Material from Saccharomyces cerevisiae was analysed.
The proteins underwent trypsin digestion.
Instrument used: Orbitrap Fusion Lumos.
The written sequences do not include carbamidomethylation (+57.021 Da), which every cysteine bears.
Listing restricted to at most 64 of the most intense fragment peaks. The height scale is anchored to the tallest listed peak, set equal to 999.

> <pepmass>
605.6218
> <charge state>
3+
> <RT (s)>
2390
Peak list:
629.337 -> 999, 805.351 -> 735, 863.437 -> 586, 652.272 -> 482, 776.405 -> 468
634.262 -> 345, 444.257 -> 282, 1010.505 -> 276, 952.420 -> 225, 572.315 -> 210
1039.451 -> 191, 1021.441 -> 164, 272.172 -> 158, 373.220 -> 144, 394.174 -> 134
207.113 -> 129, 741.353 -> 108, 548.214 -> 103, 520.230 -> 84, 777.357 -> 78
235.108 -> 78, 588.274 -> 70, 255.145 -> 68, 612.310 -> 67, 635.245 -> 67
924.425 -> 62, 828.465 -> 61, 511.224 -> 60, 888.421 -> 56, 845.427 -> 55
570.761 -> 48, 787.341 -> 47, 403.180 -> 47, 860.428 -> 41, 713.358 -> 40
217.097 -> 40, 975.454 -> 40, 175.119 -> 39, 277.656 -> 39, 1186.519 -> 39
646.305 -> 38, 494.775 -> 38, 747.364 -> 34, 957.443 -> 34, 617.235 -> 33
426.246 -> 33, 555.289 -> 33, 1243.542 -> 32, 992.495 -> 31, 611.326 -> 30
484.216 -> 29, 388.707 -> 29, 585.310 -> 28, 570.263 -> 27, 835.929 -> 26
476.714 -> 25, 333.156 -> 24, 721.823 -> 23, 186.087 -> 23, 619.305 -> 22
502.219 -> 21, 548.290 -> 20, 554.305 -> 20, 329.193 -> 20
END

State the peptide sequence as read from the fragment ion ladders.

Neutral mass 1813.844 Da (precursor m/z 605.6218, 3+).

Start at 19.018 (water plus a proton) and follow the y series from the C-terminus:
y1 175.119: +156.101 = R
y2 272.172: +97.053 = P
y3 373.220: +101.048 = T
y4 444.257: +71.037 = A
y5 572.315: +128.058 = Q
y6 629.337: +57.022 = G
y7 776.405: +147.068 = F
y8 863.437: +87.032 = S
y9 1010.505: +147.068 = F
Last y ion to whole peptide (MH+): 804.35 = an unresolved gap

The b ladder begins at 1.007 (a proton) and is read from the N-terminus:
b 548.214: +547.207 = an unresolved gap
b 635.245: +87.031 = S
b 805.351: +170.106 = tentatively A + V, or G + L/I, order unknown
b 952.420: +147.069 = F
b 1039.451: +87.031 = S
b 1186.519: +147.068 = F
b 1243.542: +57.023 = G

Putting the steps together: {547.207}S{170.106}FSFGQATPR. This is not a full sequence.

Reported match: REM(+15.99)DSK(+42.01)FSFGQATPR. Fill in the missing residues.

REM(+15.99)D weighs 547.206, for the gap of 547.207.
K(+42.01) weighs 170.106, for the gap of 170.106.
Total: 1813.842 Da calculated, 1813.844 Da from the precursor.

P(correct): 90%
Explained peaks: 175.119 y1 | 186.087 internal GQ | 207.113 internal FS-CO | 217.097 b3^2 | 235.108 internal FS | 255.145 y2-NH3 | 272.172 y2 | 277.656 y5-H2O^2 | 333.156 internal FGQ | 373.220 y3 | 388.707 y7^2 | 394.174 b6-H2O^2 | 403.180 b6^2 | 426.246 y4-H2O | 444.257 y4 | 476.714 b7^2 | 484.216 b4-CH4SO | 511.224 b8-H2O^2 | 520.230 b8^2 | 548.214 b4 | 554.305 y5-H2O | 555.289 y5-NH3 | 572.315 y5 | 611.326 y6-H2O | 612.310 y6-NH3 | 617.235 b5-H2O | 629.337 y6 | 635.245 b5 | 721.823 b12^2 | 741.353 b6-CH4SO | 776.405 y7 | 777.357 a6 | 787.341 b6-H2O | 805.351 b6 | 845.427 y8-H2O | 863.437 y8 | 888.421 b7-CH4SO | 924.425 a7 | 952.420 b7 | 975.454 b8-CH4SO | 992.495 y9-H2O | 1010.505 y9 | 1021.441 b8-H2O | 1039.451 b8 | 1186.519 b9 | 1243.542 b10